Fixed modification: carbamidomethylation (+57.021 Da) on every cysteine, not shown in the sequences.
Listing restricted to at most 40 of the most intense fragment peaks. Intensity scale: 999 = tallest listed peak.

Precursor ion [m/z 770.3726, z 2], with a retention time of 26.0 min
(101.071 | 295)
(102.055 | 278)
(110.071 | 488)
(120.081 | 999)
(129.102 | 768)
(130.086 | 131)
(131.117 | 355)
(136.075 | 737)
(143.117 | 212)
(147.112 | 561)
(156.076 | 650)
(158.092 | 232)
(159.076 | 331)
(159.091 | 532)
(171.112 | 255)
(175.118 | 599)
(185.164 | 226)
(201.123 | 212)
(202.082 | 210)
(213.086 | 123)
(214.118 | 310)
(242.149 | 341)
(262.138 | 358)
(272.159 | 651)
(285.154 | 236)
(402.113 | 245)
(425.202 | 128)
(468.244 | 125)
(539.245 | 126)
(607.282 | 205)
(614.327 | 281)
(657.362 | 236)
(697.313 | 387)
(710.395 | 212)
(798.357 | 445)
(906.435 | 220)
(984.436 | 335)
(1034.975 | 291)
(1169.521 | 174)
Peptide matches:
1. TGIVNAWTASNYDK 0.99
Elemental formula: C68H102N18O23
Calculated monoisotopic mass: 1538.7365 Da
Precursor mass error: -3.8 ppm
Explained intensity: 45%
Cleavages seen: 10 of 13
Ion assignments:
ion	m/z
y1-H2O	129.102
y1-NH3	130.086
Imm-Y	136.075
y1	147.112
b2	159.076
Imm-W	159.091
y2	262.138
b3	272.159
int VNA	285.154
y3	425.202
b5-NH3	468.244
y4	539.245
y6	697.313
y7	798.357
y8	984.436
y10	1169.521

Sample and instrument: organism=Equus caballus. The digestion used trypsin. Spectra from Q Exactive.